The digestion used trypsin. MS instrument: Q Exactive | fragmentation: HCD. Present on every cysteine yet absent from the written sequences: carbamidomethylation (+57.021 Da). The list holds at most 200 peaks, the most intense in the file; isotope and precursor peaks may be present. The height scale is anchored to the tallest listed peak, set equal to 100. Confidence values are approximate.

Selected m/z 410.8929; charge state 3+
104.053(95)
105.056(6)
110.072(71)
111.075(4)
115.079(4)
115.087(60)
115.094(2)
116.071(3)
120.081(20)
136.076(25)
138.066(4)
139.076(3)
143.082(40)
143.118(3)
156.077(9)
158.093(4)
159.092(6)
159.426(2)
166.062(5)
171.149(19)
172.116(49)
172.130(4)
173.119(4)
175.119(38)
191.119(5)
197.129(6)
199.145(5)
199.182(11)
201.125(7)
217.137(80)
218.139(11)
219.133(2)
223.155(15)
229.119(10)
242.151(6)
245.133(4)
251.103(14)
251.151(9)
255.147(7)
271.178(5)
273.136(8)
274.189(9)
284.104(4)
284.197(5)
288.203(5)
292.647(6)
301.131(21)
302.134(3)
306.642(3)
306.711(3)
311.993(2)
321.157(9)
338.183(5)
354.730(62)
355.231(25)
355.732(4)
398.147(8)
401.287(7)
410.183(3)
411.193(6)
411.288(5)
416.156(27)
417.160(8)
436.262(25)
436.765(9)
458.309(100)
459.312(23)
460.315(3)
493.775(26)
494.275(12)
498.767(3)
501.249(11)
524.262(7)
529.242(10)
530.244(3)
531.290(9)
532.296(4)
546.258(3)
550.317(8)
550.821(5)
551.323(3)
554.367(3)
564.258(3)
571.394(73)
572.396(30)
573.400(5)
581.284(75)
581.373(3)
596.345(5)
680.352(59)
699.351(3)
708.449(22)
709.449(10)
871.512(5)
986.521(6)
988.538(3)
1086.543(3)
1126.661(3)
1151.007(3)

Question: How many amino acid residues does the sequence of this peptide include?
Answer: Number of residues: 10.

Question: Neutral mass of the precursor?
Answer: In daltons, 1229.657, from (m/z − 1.00728) × 3.

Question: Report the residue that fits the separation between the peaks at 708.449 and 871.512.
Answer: Gap: 163.063 | Match: tyrosine (Y) | Residue mass: 163.063

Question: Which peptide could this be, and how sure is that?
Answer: MIDYHIGLLR (confidence 0.99)

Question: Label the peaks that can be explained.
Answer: y1 = 175.119, y2 = 288.203, y3 = 401.287, y4 = 458.309, y5 = 571.394, y6 = 708.449, y6²⁺ = 354.730, y7 = 871.512, y7²⁺ = 436.262, y8²⁺ = 493.775, y9²⁺ = 550.317, b2 = 245.133, y1-NH3 = 158.093, y2-NH3 = 271.178, y5-NH3 = 554.367, a2 = 217.137, int ID-CO = 201.125, int HI-CO = 223.155, int ID = 229.119, int HI = 251.151, int YH-CO = 273.136, int IGL = 284.197, int YH = 301.131, int DYH = 416.156, int IDYH = 529.242, Imm-M = 104.053, Imm-H = 110.072, Imm-Y = 136.076, Imm-M 13C = 105.056, Imm-H 13C = 111.075, a2 13C = 218.139, int YH 13C = 302.134, y6²⁺ 13C = 355.231, y6²⁺ 13C2 = 355.732, int DYH 13C = 417.160, y7²⁺ 13C = 436.765, y4 13C = 459.312, y4 13C2 = 460.315, y8²⁺ 13C = 494.275, int IDYH 13C = 530.244, y9²⁺ 13C = 550.821, y9²⁺ 13C2 = 551.323, y5 13C = 572.396, y5 13C2 = 573.400, y6 13C = 709.449

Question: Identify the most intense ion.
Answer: Ion: y4. m/z: 458.309. Corresponds to the last 4 residues (GLLR), charge 1+.